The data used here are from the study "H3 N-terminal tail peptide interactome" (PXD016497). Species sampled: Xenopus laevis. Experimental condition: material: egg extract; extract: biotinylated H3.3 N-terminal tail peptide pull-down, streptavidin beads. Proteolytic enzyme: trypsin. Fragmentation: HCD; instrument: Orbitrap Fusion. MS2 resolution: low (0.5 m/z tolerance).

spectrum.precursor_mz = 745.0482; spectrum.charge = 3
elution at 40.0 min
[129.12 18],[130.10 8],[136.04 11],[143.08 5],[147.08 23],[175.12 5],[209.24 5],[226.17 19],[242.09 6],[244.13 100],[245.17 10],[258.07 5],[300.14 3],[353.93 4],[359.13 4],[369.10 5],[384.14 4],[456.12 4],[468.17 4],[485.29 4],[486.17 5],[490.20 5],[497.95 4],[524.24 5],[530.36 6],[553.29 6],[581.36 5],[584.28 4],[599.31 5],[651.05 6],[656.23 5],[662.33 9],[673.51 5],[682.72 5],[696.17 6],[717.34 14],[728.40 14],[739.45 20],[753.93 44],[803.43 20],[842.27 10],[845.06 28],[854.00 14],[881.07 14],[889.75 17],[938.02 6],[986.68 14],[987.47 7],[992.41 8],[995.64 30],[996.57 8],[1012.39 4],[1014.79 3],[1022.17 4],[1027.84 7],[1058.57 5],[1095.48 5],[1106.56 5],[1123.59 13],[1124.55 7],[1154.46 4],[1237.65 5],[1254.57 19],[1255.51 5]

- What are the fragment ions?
  y(1)-H2O+: 129.12
y(1)+: 147.08
y(2)-H2O+: 226.17
b(2)+: 242.09
y(2)+: 244.13
y(3)+: 359.13
y(4)+: 456.12
y(9)++: 490.20
b(9)++: 497.95
b(10)-H2O++: 553.29
b(5)+: 584.28
b(13)++: 753.93
b(14)++: 803.43
y(8)+: 842.27
b(15)-H2O++: 845.06
b(15)++: 854.00
b(16)++: 889.75
b(18)-H2O++: 986.68
b(18)++: 995.64
b(10)-NH3+: 1106.56
b(10)+: 1123.59
b(10)+ isotope: 1124.55
b(11)+: 1254.57
b(11)+ isotope: 1255.51

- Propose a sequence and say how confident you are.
    QLVSRPDVVEMHDVTAPDPK | 0.99